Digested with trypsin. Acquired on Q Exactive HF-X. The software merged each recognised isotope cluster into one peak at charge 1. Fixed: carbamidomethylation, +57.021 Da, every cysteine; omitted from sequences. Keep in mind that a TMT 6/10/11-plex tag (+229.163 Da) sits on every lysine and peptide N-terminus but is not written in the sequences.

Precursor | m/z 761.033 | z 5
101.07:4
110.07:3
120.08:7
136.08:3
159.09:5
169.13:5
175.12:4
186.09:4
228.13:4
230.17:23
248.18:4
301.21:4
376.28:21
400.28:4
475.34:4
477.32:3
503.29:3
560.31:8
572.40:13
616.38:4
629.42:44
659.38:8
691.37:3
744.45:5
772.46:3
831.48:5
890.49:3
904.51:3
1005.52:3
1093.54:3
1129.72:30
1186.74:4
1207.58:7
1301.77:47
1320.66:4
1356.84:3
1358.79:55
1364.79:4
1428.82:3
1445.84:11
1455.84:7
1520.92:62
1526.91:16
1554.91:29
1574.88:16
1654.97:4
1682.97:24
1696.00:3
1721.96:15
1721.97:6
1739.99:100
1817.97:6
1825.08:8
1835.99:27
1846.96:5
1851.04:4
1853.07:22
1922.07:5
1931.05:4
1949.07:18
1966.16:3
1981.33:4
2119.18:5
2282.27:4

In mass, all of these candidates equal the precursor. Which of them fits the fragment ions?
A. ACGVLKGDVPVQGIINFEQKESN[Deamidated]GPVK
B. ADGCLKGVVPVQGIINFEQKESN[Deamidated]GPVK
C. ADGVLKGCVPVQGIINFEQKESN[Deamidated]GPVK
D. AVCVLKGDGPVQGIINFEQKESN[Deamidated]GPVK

AVCVLKGDGPVQGIINFEQKESN[Deamidated]GPVK, labeled D.

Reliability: secure
Identified fragments: {"imm. Q": 101.07, "imm. F": 120.08, "int. QG": 186.09, "int. VQ": 228.13, "tag ion": 230.17, "b1": 301.21, "y1": 376.28, "b2": 400.28, "y2": 475.34, "b3": 560.31, "y3": 572.40, "y4": 629.42, "y5": 744.45, "b5": 772.46, "y6": 831.48, "b6": 1129.72, "b7": 1186.74, "b8": 1301.77, "b9": 1358.79, "y9-NH3": 1428.82, "y9": 1445.84, "b10": 1455.84, "a11": 1526.91, "b11": 1554.91, "y10": 1574.88, "a12": 1654.97, "b12": 1682.97, "y11": 1721.96, "b13-H2O": 1721.97, "b13": 1739.99, "y12-H2O": 1817.97, "a14": 1825.08, "y12": 1835.99, "b14": 1853.07, "y13-H2O": 1931.05, "y13": 1949.07, "b15": 1966.16, "y15": 2119.18}